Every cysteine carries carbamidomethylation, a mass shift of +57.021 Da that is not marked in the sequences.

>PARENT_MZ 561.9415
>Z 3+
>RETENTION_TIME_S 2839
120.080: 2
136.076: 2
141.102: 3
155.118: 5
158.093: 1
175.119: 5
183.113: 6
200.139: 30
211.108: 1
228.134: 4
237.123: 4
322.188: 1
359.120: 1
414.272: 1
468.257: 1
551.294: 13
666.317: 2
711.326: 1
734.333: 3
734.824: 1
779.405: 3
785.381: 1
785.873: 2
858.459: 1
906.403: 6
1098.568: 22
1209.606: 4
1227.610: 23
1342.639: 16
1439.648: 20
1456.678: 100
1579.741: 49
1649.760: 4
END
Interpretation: NINDEYRLDQTFR - 99%
PTMs: none | Formula: C72H110N22O25 | Monoisotopic mass: 1682.8012 Da | Backbone bonds with an ion: 11 of 12 | Protein match: Glideosome associated protein with multiple membrane spans 3 (PF3D7_1406800, Q8IM26) | Position in protein: 65-77 | Species: Plasmodium falciparum | Precursor neutral mass: 1682.803 Da
Assigned peaks: y11+ at 1456.68, a2+ at 200.14, y9+ at 1227.61, y8+ at 1098.57, y11-NH3+ at 1439.65, y10+ at 1342.64, y4+ at 551.29, y1+ at 175.12, b2+ at 228.13, y9-H2O+ at 1209.61, y6+ at 779.41, imm Y at 136.08, imm F at 120.08, y5+ at 666.32, y12++ at 785.38, y2+ at 322.19, y1-NH3+ at 158.09, int(NDE) at 359.12, y7++ at 468.26, b2-NH3+ at 211.11

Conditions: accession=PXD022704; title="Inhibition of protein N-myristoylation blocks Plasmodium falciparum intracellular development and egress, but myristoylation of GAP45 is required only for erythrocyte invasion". The sample comes from Plasmodium falciparum 3D7. The sample: strain: 3D7; material: schizont-stage parasites (saponin-lysed infected erythrocytes); treatment: vehicle (DMSO); time: 11 hours labelling, 34 to 45 hours post-invasion; medium: RPMI 1640 with Albumax II; extract: YnMyr-labelled proteins, neutravidin enriched. The peptides come from proteins digested with trypsin. The spectra were recorded on Q Exactive.